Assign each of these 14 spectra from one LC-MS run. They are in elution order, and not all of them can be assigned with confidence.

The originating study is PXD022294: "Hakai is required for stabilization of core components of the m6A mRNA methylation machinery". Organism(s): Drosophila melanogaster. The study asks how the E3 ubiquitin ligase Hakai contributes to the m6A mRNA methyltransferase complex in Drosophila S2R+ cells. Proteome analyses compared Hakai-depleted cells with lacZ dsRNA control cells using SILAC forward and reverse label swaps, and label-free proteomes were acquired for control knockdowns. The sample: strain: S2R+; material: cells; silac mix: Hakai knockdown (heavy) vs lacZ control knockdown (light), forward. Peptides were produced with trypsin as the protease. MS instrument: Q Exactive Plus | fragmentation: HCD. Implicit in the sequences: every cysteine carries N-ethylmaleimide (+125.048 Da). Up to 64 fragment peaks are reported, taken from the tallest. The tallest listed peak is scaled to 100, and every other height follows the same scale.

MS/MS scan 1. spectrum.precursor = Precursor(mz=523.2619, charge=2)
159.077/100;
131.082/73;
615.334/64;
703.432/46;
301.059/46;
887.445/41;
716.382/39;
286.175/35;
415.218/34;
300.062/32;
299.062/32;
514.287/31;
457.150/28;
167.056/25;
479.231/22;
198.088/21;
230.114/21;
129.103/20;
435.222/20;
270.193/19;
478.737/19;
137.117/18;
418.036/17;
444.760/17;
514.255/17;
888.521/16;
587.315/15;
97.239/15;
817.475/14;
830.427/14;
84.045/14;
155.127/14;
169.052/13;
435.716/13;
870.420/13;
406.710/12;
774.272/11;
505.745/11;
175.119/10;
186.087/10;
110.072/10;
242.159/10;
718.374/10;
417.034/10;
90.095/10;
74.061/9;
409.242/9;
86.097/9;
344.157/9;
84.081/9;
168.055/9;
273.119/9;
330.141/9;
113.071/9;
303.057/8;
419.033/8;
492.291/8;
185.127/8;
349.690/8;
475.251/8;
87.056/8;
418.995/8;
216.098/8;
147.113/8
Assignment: ASGNTTVETR[+10.0083] (prob. 0.99)
Mods: a heavy SILAC label on R10; Explained intensity: 52%; Taxon: Drosophila melanogaster
Explained peaks: immonium T = 74.061; immonium E-H2O = 84.045; immonium N = 87.056; a2 = 131.082; b2 = 159.077; y1 = 185.127; b3-H2O = 198.088; b3 = 216.098; int. GNT = 273.119; y2 = 286.175; b4 = 330.141; y6-H2O²⁺ = 349.690; y7-H2O²⁺ = 406.710; y3 = 415.218; y8-H2O²⁺ = 435.222; y8-NH3²⁺ = 435.716; y9-H2O²⁺ = 478.737; y9-NH3²⁺ = 479.231; parent-H2O²⁺ = 514.255; y4 = 514.287; y5 = 615.334; y6 = 716.382; y7 = 830.427; y8-NH3 = 870.420; y8 = 887.445

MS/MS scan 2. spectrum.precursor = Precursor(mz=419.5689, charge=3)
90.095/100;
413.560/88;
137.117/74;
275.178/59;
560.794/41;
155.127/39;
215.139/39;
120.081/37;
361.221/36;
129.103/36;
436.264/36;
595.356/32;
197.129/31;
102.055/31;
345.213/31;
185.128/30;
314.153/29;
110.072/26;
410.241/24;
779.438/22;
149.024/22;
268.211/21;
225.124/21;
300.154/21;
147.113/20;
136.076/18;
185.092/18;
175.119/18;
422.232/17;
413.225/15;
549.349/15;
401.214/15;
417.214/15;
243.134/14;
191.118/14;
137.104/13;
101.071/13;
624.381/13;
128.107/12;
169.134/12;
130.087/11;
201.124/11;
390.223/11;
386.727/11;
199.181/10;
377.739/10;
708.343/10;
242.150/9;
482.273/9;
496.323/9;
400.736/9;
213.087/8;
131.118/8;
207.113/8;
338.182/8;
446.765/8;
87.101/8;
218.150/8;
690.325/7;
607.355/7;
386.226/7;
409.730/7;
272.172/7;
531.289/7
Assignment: K[+8.0142]CITELK[+8.0142]DR[+10.0083] (prob. 0.99)
Mods: a heavy SILAC label on K1, a heavy SILAC label on K7 and a heavy SILAC label on R9; Explained intensity: 27%; Taxon: Drosophila melanogaster
Explained peaks: immonium E = 102.055; y1 = 185.128; y4²⁺ = 275.178; y2 = 300.154; y6²⁺ = 390.223; parent-H2O³⁺ = 413.560; y3 = 436.264; y7²⁺ = 446.765; y4 = 549.349; y8²⁺ = 560.794; b5 = 708.343; y6 = 779.438

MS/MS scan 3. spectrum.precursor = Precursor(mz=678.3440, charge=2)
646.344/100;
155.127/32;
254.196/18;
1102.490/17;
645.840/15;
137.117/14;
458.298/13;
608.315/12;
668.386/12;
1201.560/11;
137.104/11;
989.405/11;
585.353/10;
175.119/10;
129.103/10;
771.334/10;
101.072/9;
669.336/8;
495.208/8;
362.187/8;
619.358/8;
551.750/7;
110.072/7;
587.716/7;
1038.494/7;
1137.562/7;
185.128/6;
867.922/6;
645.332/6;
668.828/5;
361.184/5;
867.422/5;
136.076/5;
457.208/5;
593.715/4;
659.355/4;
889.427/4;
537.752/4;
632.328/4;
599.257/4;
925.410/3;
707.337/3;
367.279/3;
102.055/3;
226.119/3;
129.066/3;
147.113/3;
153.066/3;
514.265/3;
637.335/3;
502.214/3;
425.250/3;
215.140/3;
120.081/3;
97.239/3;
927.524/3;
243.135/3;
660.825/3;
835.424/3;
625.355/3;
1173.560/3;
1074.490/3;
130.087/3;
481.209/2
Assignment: VGGR[+10.0083]M[+15.9949]EDSMLVK[+8.0142] (prob. 0.50)
Explained peaks: immonium E = 102.055; a2 = 129.103; y1-H2O = 137.117; y1 = 155.127; y2 = 254.196; y3 = 367.279; b9²⁺ = 495.208; b10²⁺ = 551.750; y5 = 585.353; parent-CH4SO²⁺ = 646.344; parent-H2O²⁺ = 669.336; b7-CH4SO = 707.337; b7 = 771.334; b9-CH4SO = 925.410; b9 = 989.405; b10-CH4SO = 1038.494; a10 = 1074.490; b10 = 1102.490; b11-CH4SO = 1137.562; a11 = 1173.560; b11 = 1201.560

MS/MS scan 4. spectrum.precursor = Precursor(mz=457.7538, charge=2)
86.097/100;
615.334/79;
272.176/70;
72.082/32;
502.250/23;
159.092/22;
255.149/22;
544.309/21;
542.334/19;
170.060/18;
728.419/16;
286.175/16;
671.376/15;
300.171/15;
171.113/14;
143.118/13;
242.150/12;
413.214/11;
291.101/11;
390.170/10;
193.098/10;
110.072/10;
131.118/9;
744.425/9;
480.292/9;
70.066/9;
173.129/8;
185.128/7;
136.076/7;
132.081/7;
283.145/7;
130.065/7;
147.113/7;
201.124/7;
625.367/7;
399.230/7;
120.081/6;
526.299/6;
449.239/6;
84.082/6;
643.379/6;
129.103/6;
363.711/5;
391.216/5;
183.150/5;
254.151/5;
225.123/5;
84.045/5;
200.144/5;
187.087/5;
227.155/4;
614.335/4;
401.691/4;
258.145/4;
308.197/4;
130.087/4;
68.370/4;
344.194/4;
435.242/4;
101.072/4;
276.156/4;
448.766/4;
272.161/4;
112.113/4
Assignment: WIISETR[+10.0083] (prob. 0.99)
Mods: a heavy SILAC label on R7; Explained intensity: 47%; Taxon: Drosophila melanogaster
Explained peaks: immonium E-H2O = 84.045; immonium L/I = 86.097; immonium W = 159.092; int. IS-CO = 173.129; y1 = 185.128; int. IS = 201.124; a2 = 272.176; y2 = 286.175; b2 = 300.171; parent-NH3²⁺ = 449.239; y4 = 502.250; y5 = 615.334; y6 = 728.419

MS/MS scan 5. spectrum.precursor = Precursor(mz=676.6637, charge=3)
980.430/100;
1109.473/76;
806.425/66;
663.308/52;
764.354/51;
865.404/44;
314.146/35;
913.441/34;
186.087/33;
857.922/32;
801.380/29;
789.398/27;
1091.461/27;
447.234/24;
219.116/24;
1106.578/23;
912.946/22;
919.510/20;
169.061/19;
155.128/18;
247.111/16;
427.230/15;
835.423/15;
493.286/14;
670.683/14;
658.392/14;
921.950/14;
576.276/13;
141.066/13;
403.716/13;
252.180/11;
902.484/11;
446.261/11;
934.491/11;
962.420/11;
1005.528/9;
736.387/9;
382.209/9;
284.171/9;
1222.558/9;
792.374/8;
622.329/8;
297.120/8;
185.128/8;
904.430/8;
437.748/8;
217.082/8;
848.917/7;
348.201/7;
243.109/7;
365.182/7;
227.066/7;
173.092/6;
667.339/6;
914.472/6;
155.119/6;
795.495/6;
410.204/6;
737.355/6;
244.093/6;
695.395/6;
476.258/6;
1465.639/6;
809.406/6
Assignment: ANQIK[+8.0142]DQIEDTTSEYEK[+8.0142] (prob. 0.99)
Mods: a heavy SILAC label on K5 and a heavy SILAC label on K17; Explained intensity: 75%; Taxon: Drosophila melanogaster
Explained peaks: y1 = 155.128; b2-NH3 = 169.061; b2 = 186.087; int. DT = 217.082; int. NQ = 243.109; int. DQ = 244.093; y2 = 284.171; b3-NH3 = 297.120; b3 = 314.146; b7²⁺ = 403.716; b4-NH3 = 410.204; b4 = 427.230; y3 = 447.234; int. QIK[+8.0142]D = 493.286; y4 = 576.276; y5 = 663.308; y6 = 764.354; b7-NH3 = 789.398; y13-H2O²⁺ = 792.374; y13²⁺ = 801.380; b7 = 806.425; y14-H2O²⁺ = 848.917; y14²⁺ = 857.922; y7 = 865.404; b8-NH3 = 902.484; y15-H2O²⁺ = 912.946; y15-NH3²⁺ = 913.441; b8 = 919.510; y15²⁺ = 921.950; y8-H2O = 962.420; y8 = 980.430; y9-H2O = 1091.461; y9 = 1109.473; y10 = 1222.558; y12 = 1465.639

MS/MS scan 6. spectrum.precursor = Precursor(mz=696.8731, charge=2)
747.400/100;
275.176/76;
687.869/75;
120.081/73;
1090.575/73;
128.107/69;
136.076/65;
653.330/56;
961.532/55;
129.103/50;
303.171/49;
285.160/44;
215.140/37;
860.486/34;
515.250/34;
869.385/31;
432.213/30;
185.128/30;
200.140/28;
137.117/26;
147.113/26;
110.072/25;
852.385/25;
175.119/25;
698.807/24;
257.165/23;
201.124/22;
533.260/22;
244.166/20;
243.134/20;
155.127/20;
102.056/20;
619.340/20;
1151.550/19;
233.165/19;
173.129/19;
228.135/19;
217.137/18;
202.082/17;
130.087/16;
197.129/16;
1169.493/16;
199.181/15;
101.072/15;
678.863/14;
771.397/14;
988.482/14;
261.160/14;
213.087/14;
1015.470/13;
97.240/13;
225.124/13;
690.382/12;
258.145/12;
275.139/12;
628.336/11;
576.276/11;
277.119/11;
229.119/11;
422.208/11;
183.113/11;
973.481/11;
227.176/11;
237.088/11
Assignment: [+42.0106]-LFETLGASEAGKK (prob. 0.70)
Explained peaks: immonium E = 102.056; immonium F = 120.081; a1 = 128.107; y1-H2O = 129.103; y1-NH3 = 130.087; y1 = 147.113; int. TL-H2O = 197.129; int. TL = 215.140; a2 = 275.176; int. FE = 277.119; b2-H2O = 285.160; b2 = 303.171; b3 = 432.213; b4-H2O = 515.250; b4 = 533.260; y6 = 619.340; b5-H2O = 628.336; parent-H2O²⁺ = 687.869; y7 = 690.382; y8 = 747.400; y9 = 860.486; y10 = 961.532; y11 = 1090.575

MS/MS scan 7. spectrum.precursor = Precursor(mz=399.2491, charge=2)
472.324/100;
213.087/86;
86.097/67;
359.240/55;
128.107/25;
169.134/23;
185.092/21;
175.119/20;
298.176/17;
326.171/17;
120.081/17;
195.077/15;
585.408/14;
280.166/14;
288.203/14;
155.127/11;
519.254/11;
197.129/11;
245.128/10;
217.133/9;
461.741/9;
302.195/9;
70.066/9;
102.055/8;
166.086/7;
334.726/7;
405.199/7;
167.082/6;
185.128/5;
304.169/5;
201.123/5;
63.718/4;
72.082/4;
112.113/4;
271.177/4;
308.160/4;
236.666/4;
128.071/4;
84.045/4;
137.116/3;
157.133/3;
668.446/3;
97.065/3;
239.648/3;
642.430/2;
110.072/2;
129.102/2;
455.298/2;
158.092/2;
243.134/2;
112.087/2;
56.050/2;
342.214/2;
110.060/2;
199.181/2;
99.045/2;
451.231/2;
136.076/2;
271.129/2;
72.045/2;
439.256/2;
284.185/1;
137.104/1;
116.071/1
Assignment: [+26.0157]-EGILALR (prob. 0.80)
Explained peaks: immonium E-H2O = 84.045; immonium L/I = 86.097; immonium E = 102.055; immonium R-NH3 = 112.087; a1 = 128.071; int. LA-CO = 157.133; y1-NH3 = 158.092; y1 = 175.119; a2 = 185.092; int. LA = 185.128; b2-H2O = 195.077; b2 = 213.087; y4²⁺ = 236.666; y2-NH3 = 271.177; y2 = 288.203; a3 = 298.176; b3-H2O = 308.160; b3 = 326.171; y3-NH3 = 342.214; y3 = 359.240; b4 = 439.256; y4-NH3 = 455.298; y4 = 472.324; y5 = 585.408; y6 = 642.430

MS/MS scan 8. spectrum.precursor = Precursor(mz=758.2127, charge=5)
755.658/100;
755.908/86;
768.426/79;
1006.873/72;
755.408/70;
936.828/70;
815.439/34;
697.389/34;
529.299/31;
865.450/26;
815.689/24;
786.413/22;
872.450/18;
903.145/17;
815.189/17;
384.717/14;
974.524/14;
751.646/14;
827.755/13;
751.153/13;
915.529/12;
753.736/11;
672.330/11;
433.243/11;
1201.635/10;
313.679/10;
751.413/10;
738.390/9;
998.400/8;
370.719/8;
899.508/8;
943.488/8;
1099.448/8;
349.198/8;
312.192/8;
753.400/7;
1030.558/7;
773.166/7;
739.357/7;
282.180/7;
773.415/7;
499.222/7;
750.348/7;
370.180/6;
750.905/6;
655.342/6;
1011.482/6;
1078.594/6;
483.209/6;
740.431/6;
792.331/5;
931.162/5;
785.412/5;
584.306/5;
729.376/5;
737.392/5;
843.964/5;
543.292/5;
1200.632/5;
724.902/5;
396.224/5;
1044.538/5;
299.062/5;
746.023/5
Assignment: SKEALPAAPITLINQRPVAEDVHQEYPQTNSLKK selected as M+1 (prob. 0.85)
Mods: none; Explained intensity: 43%; Taxon: Drosophila melanogaster
Explained peaks: int. ALP = 282.180; int. PIT = 312.192; b6²⁺ = 313.679; b7²⁺ = 349.198; b8²⁺ = 384.717; b9²⁺ = 433.243; b5 = 529.299; b7 = 697.389; a8 = 740.431; b8 = 768.426; y13²⁺ = 786.413; y21³⁺ = 827.755; y22³⁺ = 865.450; y23³⁺ = 903.145; y8 = 915.529; y24³⁺ = 936.828; y25³⁺ = 974.524; y26³⁺ = 1006.873; y27³⁺ = 1030.558; y9 = 1078.594

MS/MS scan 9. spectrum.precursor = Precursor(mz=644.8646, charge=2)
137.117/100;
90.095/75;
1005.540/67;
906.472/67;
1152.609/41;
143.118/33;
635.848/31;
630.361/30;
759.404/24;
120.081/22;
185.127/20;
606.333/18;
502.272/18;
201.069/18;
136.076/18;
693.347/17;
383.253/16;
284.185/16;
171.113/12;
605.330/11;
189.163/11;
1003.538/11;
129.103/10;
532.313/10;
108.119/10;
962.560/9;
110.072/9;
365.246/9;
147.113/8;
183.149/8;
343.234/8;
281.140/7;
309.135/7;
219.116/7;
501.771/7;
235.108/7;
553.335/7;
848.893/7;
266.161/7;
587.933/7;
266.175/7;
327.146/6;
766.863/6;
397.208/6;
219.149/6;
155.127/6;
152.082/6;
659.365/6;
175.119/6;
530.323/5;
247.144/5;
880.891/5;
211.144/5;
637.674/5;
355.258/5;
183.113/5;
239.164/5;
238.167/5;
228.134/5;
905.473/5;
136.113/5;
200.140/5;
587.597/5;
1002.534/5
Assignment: K[+8.0142]FVFEGFLQR[+10.0083] (prob. 0.99)
Mods: a heavy SILAC label on K1 and a heavy SILAC label on R10; Explained intensity: 35%
Explained peaks: immonium F = 120.081; y1 = 185.127; b2-H2O = 266.175; b2 = 284.185; a3 = 355.258; b3-H2O = 365.246; b3 = 383.253; b4 = 530.323; y5 = 630.361; b5 = 659.365; y6 = 759.404; y7 = 906.472; y8 = 1005.540; y9 = 1152.609

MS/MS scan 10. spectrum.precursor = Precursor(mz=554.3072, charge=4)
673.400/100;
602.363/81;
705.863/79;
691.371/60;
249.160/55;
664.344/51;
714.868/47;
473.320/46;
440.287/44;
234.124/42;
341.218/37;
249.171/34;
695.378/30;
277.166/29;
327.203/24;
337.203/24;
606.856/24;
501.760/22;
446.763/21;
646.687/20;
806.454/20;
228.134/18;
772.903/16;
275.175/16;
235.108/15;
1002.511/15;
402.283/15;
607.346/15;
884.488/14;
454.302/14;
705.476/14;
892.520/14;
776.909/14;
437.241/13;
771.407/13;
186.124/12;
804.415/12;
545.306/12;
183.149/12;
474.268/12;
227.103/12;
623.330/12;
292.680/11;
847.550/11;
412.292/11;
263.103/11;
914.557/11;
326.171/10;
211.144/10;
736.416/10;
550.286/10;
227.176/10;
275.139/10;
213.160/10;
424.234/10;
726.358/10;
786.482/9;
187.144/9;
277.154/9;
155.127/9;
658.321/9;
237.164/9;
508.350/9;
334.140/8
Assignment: [+26.0157]-LHFAQLHEPIDTLAEAVRK (prob. 0.85)
Mods: an acetaldehyde adduct on the N-terminus; Explained intensity: 52%
Explained peaks: int. PI-CO = 183.149; int. PI = 211.144; int. EP = 227.103; y4²⁺ = 237.164; a2 = 249.171; b2 = 277.166; y5-H2O²⁺ = 292.680; int. PID = 326.171; y6²⁺ = 337.203; y3 = 402.283; b3 = 424.234; b7²⁺ = 437.241; y4 = 473.320; b8²⁺ = 501.760; b9²⁺ = 550.286; y5 = 602.363; y11²⁺ = 606.856; b5 = 623.330; y17³⁺ = 646.687; b11²⁺ = 664.344; y6 = 673.400; b12-H2O²⁺ = 705.863; b12²⁺ = 714.868; b6 = 736.416; b13²⁺ = 771.407; y7 = 786.482; b8 = 1002.511

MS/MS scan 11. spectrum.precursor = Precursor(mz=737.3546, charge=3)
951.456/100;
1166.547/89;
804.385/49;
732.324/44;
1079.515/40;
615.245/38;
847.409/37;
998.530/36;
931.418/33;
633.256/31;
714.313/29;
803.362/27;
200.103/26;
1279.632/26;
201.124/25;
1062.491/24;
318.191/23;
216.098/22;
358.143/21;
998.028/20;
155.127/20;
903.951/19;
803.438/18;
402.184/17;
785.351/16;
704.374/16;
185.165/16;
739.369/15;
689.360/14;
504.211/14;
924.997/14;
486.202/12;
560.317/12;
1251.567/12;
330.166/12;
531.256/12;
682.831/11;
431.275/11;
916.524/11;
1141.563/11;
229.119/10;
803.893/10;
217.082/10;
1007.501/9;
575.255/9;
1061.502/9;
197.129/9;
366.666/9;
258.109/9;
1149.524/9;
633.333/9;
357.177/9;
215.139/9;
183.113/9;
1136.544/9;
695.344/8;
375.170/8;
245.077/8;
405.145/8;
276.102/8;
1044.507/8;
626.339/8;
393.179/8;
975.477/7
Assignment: EVM[+15.9949]QEVAQLSQFDEELYK[+8.0142] (prob. 0.99)
Mods: oxidation on M3 and a heavy SILAC label on K18; Explained intensity: 70%; Taxon: Drosophila melanogaster
Explained peaks: y1 = 155.127; int. AQ = 200.103; a2 = 201.124; int. SQ = 216.098; int. DE-CO = 217.082; b2 = 229.119; int. DE = 245.077; int. QE = 258.109; int. M[+15.9949]Q = 276.102; y2 = 318.191; int. QEV = 357.177; b3-H2O = 358.143; int. VM[+15.9949]Q = 375.170; int. M[+15.9949]QE = 405.145; y3 = 431.275; b4-H2O = 486.202; b4 = 504.211; y8-H2O²⁺ = 531.256; y4 = 560.317; b5-H2O = 615.245; b5 = 633.256; y5 = 689.360; y11-H2O²⁺ = 695.344; b6-H2O = 714.313; b6 = 732.324; b7-H2O = 785.351; b7 = 803.362; y6 = 804.385; b8 = 931.418; y7 = 951.456; b9 = 1044.507; y8-H2O = 1061.502; y8-NH3 = 1062.491; y8 = 1079.515; y9-NH3 = 1149.524; y9 = 1166.547; y10 = 1279.632

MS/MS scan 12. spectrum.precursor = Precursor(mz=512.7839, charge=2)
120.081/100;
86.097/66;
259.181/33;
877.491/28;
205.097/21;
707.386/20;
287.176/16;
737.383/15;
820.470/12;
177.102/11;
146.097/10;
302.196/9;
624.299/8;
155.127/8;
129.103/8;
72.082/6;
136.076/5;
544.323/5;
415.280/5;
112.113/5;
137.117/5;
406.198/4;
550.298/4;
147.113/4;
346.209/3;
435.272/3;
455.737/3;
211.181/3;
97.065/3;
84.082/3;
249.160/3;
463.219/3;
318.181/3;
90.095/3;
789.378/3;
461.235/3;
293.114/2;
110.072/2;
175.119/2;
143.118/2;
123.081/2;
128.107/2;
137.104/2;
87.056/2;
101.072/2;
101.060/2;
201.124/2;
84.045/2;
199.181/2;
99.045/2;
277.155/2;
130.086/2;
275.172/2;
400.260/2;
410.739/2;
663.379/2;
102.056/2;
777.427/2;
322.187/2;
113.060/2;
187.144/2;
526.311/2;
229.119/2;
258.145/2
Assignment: FGLYELFK[+8.0142] (prob. 0.99)
Mods: a heavy SILAC label on K8; Explained intensity: 64%; Taxon: Drosophila melanogaster
Explained peaks: immonium E-H2O = 84.045; immonium L/I = 86.097; immonium E = 102.056; immonium F = 120.081; immonium Y = 136.076; y1-H2O = 137.117; y1 = 155.127; a2 = 177.102; b2 = 205.097; int. LY-CO = 249.160; int. LY = 277.155; int. YE = 293.114; y2 = 302.196; b3 = 318.181; int. LYE = 406.198; y6²⁺ = 410.739; y3 = 415.280; int. GLYE = 463.219; y4-H2O = 526.311; y4 = 544.323; y5 = 707.386; y6 = 820.470; y7 = 877.491

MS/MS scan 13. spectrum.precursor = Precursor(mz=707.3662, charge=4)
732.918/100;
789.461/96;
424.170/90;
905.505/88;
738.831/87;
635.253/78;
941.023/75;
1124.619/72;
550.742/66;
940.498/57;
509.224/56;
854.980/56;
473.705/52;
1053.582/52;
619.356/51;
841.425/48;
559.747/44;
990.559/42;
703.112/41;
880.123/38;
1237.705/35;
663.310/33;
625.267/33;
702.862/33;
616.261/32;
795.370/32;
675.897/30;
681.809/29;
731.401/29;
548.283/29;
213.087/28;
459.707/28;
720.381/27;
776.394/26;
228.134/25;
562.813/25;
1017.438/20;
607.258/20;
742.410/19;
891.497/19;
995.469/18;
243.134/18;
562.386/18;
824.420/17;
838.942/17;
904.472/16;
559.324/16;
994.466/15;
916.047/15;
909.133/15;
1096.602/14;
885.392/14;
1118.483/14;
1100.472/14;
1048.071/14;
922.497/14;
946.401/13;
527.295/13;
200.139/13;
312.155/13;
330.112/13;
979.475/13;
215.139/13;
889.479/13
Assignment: TSGHDHPDVATMLNILALVYR[+10.0083]DQNK[+8.0142] (prob. 0.99)
Mods: a heavy SILAC label on R21 and a heavy SILAC label on K25; Explained intensity: 81%; Taxon: Drosophila melanogaster
Explained peaks: int. LN-CO = 200.139; int. PD = 213.087; int. LN = 228.134; int. PDV = 312.155; b8²⁺ = 424.170; b9²⁺ = 473.705; b10²⁺ = 509.224; y8²⁺ = 527.295; b11-H2O²⁺ = 550.742; b11²⁺ = 559.747; y9²⁺ = 562.813; a6 = 607.258; b12-H2O²⁺ = 616.261; y10²⁺ = 619.356; b12²⁺ = 625.267; b6 = 635.253; y11²⁺ = 675.897; b13²⁺ = 681.809; parent-H2O⁴⁺ = 702.862; parent-NH3⁴⁺ = 703.112; y19³⁺ = 731.401; y12²⁺ = 732.918; b14²⁺ = 738.831; y13²⁺ = 789.461; b15²⁺ = 795.370; y6 = 841.425; y14²⁺ = 854.980; y23³⁺ = 880.123; y15²⁺ = 905.505; y24³⁺ = 909.133; y7 = 940.498; y16²⁺ = 941.023; b9 = 946.401; y17²⁺ = 990.559; b10 = 1017.438; y18²⁺ = 1048.071; y8 = 1053.582; y19²⁺ = 1096.602; b11-H2O = 1100.472; b11 = 1118.483; y9 = 1124.619; y10 = 1237.705

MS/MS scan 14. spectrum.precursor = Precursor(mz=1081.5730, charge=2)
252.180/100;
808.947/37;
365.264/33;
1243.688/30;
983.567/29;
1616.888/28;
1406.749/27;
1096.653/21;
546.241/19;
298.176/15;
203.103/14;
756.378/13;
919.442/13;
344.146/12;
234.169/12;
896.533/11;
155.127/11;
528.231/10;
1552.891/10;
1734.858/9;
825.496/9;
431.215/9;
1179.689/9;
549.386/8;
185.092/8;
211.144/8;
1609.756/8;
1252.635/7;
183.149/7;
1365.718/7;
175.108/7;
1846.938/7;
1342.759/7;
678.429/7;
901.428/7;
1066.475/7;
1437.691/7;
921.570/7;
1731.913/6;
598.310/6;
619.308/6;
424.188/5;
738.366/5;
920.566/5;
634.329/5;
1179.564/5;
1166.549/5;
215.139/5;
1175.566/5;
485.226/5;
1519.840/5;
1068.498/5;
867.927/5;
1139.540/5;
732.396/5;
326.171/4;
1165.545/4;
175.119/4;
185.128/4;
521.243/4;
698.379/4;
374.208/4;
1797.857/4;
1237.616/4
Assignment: TTLDDPLYM[+15.9949]LSAFEAIIPK[+8.0142] (prob. 0.90)
Mods: oxidation on M9 and a heavy SILAC label on K19; Explained intensity: 84%; Taxon: Drosophila melanogaster
Explained peaks: y1 = 155.127; a2 = 175.108; int. PL-CO = 183.149; b2-H2O = 185.092; int. AI = 185.128; b2 = 203.103; int. PL = 211.144; int. TL = 215.139; y2-H2O = 234.169; y2 = 252.180; b3-H2O = 298.176; int. DPL = 326.171; int. LDD = 344.146; y3 = 365.264; int. PLY = 374.208; int. LYM[+15.9949] = 424.188; b4 = 431.215; int. PLYM[+15.9949] = 521.243; b5-H2O = 528.231; b5 = 546.241; y5 = 549.386; int. PLYM[+15.9949]L = 634.329; y6 = 678.429; b7-H2O = 738.366; b7 = 756.378; y14²⁺ = 808.947; y7 = 825.496; y8 = 896.533; b8-H2O = 901.428; b8 = 919.442; y9 = 983.567; b9 = 1066.475; y10 = 1096.653; b10 = 1179.564; y11-CH4SO = 1179.689; y11 = 1243.688; y12-CH4SO = 1342.759; y12 = 1406.749; y13 = 1519.840; y14-CH4SO = 1552.891; y14 = 1616.888; y15 = 1731.913; b16 = 1797.857; y16 = 1846.938